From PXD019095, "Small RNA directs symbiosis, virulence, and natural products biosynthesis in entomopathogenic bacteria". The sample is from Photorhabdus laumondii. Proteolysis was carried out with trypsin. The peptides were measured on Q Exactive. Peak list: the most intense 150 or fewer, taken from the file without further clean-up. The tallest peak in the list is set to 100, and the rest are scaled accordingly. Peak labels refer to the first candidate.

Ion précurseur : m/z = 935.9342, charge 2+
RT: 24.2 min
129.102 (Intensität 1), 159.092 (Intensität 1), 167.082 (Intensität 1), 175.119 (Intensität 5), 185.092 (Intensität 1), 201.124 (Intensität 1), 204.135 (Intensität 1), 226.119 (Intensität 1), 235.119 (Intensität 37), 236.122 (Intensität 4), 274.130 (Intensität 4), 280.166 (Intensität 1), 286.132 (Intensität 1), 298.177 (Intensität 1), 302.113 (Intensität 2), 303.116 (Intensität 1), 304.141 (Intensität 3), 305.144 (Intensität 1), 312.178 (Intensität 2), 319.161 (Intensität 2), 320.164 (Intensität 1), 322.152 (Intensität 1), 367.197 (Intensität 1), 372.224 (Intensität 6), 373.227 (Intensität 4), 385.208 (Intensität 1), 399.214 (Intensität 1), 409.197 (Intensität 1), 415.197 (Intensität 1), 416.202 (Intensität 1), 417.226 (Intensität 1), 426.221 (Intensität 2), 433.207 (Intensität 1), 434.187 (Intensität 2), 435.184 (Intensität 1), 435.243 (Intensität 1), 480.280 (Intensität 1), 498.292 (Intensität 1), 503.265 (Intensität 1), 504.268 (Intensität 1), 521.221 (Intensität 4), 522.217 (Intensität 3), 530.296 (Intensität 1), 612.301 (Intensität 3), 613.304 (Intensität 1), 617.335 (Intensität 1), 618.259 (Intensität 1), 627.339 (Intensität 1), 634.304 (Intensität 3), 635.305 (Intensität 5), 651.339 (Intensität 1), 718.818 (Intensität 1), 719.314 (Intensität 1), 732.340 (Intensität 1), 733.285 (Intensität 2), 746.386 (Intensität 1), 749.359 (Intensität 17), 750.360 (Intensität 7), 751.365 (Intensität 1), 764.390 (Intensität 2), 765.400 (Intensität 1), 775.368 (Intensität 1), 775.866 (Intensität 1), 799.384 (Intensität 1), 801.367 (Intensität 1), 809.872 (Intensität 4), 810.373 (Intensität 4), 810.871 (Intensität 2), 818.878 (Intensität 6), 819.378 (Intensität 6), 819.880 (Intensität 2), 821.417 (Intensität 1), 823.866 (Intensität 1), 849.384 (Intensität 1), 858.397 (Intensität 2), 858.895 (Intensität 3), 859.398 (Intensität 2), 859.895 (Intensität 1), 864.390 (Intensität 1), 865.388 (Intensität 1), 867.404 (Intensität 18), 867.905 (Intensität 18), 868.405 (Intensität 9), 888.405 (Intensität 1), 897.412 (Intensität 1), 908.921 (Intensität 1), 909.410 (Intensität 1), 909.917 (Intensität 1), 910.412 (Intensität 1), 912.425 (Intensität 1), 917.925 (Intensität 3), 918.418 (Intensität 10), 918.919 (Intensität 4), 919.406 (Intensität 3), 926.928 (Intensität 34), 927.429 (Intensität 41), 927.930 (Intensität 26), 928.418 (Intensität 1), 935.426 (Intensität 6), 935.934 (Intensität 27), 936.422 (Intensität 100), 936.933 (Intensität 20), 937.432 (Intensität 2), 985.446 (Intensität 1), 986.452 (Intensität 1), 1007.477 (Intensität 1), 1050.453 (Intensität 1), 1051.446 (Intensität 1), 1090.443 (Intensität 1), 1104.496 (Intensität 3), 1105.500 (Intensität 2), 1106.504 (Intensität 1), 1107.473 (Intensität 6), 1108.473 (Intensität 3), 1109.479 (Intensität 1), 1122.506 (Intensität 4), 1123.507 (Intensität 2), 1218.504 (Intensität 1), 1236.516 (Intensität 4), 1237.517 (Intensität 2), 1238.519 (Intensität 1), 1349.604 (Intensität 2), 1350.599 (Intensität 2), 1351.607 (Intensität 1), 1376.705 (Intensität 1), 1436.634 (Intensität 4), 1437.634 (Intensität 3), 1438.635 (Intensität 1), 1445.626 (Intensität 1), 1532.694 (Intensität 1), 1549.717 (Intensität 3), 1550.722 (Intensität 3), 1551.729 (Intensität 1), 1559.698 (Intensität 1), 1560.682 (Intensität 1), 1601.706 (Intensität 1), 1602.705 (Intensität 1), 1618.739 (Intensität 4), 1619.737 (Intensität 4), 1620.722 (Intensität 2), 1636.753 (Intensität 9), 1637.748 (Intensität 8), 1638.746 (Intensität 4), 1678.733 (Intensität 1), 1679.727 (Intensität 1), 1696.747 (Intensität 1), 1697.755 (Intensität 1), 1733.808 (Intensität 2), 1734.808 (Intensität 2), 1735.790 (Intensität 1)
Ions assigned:
159.092,imm W
167.082,internal PS-H2O
175.119,y1
185.092,internal PS
201.124,internal SL
235.119,b2
236.122,b2 13C
280.166,internal PSL-H2O
298.177,internal PSL
304.141,b3-H2O
305.144,b3-H2O 13C
312.178,y2
322.152,b3
385.208,internal PSLS
409.197,y3-NH3
417.226,b4-H2O
426.221,y3
498.292,internal PSLSL
612.301,y4
613.304,y4 13C
617.335,b6-H2O
627.339,internal PSLSLE
718.818,y12(2+)
719.314,y12(2+) 13C
732.340,y5-NH3
746.386,b7-H2O
749.359,y5
750.360,y5 13C
751.365,y5 13C2
764.390,b7
765.400,b7 13C
775.368,y13(2+)
775.866,y13(2+) 13C
809.872,y14-H2O(2+)
810.373,y14-H2O(2+) 13C
810.871,y14-H2O(2+) 13C2
818.878,y14(2+)
819.378,y14(2+) 13C
819.880,y14(2+) 13C2
821.417,b8
858.397,y15-H2O(2+)
858.895,y15-NH3(2+)
859.398,y15-NH3(2+) 13C
859.895,y15-NH3(2+) 13C2
864.390,y6
865.388,y6 13C
867.404,y15(2+)
867.905,y15(2+) 13C
868.405,y15(2+) 13C2
926.928,precursor-H2O(2+)
927.429,precursor-H2O(2+) 13C
927.930,precursor-H2O(2+) 13C2
928.418,precursor-H2O(2+) 13C3
935.934,precursor(2+)
1007.477,b10
1050.453,y8
1051.446,y8 13C
1090.443,y9-NH3
1104.496,b11-H2O
1105.500,b11-H2O 13C
1106.504,b11-H2O 13C2
1107.473,y9
1108.473,y9 13C
1109.479,y9 13C2
1122.506,b11
1123.507,b11 13C
1218.504,y10-H2O
1236.516,y10
1237.517,y10 13C
1238.519,y10 13C2
1349.604,y11
1350.599,y11 13C
1351.607,y11 13C2
1436.634,y12
1437.634,y12 13C
1438.635,y12 13C2
1532.694,y13-NH3
1549.717,y13
1550.722,y13 13C
1551.729,y13 13C2
1559.698,b14
1560.682,b14 13C
1618.739,y14-H2O
1619.737,y14-NH3
1620.722,y14-NH3 13C
1636.753,y14
1637.748,y14 13C
1638.746,y14 13C2
1678.733,b15-H2O
1679.727,b15-H2O 13C
1696.747,b15
1697.755,b15 13C
1733.808,y15
1734.808,y15 13C
1735.790,y15 13C2
Peptide matches:
- HPSLSLEGDADHWNHR 0.99
Modifications: none; Molecular formula: C80H115N27O26; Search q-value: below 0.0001; Protein match: Catalase (GPY51_13850, A0A6L9JQA5); Measured neutral mass: 1869.854 Da; Residues whose order the peaks leave open: D9-A10